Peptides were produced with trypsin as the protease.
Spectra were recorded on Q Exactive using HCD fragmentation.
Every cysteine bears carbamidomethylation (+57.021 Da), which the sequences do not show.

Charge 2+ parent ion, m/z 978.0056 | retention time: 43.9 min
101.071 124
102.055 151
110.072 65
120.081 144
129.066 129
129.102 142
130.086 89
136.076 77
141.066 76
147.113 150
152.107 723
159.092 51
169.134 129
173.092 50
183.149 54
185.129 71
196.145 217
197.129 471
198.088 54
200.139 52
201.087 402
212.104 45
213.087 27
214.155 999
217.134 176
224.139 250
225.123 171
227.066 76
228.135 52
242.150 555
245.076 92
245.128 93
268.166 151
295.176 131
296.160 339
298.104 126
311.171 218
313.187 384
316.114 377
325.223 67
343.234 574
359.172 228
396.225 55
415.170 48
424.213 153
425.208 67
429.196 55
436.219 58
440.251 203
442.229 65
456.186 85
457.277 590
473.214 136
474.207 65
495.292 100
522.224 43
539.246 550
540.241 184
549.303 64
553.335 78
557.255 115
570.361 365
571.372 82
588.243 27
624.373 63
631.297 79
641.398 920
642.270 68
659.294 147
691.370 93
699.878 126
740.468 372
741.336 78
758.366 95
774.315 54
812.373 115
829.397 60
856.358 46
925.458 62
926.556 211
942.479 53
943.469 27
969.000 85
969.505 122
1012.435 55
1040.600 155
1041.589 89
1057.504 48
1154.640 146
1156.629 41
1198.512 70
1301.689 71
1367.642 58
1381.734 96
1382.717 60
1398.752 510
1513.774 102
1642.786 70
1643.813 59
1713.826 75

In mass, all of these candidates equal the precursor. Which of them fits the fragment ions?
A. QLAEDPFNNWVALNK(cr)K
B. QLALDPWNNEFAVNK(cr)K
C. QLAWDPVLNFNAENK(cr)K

Option A. The b and y ions that match come to 15 for A, 6 for B and 6 for C.

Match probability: 99%
Ions assigned:
| m/z | ion |
|---|---|
| 101.071 | a1 |
| 102.055 | E immonium |
| 120.081 | F immonium |
| 129.102 | y1-H2O |
| 130.086 | y1-NH3 |
| 147.113 | y1 |
| 159.092 | W immonium |
| 173.092 | internal-AE-CO |
| 185.129 | internal-LA |
| 200.139 | internal-LN-CO |
| 201.087 | internal-AE |
| 213.087 | internal-DP |
| 214.155 | a2 |
| 217.134 | internal-PF-CO |
| 224.139 | b2-H2O |
| 225.123 | b2-NH3 |
| 227.066 | internal-ED-H2O |
| 228.135 | internal-LN |
| 242.150 | b2 |
| 245.076 | internal-ED |
| 245.128 | internal-PF |
| 295.176 | b3-H2O |
| 296.160 | b3-NH3 |
| 298.104 | internal-AED-H2O |
| 311.171 | internal-NK(cr) |
| 313.187 | b3 |
| 316.114 | internal-AED |
| 325.223 | y2-H2O |
| 343.234 | y2 |
| 359.172 | internal-PFN |
| 415.170 | internal-NNW |
| 429.196 | internal-LAED |
| 440.251 | y3-NH3 |
| 442.229 | b4 |
| 457.277 | y3 |
| 473.214 | internal-PFNN |
| 495.292 | internal-ALNK(cr) |
| 539.246 | b5-H2O |
| 553.335 | y4-NH3 |
| 557.255 | b5 |
| 570.361 | y4 |
| 624.373 | y5-NH3 |
| 641.398 | y5 |
| 659.294 | internal-PFNNW |
| 691.370 | y11-NH3²⁺ |
| 699.878 | y11²⁺ |
| 740.468 | y6 |
| 758.366 | internal-PFNNWV |
| 969.000 | parent-H2O²⁺ |
| 969.505 | parent-H2O²⁺ M+1 |
| 1012.435 | b9-NH3 |
| 1154.640 | y9 |
| 1198.512 | b10-NH3 |
| 1301.689 | y10 |
| 1367.642 | b12-H2O |
| 1381.734 | y11-NH3 |
| 1398.752 | y11 |
| 1513.774 | y12 |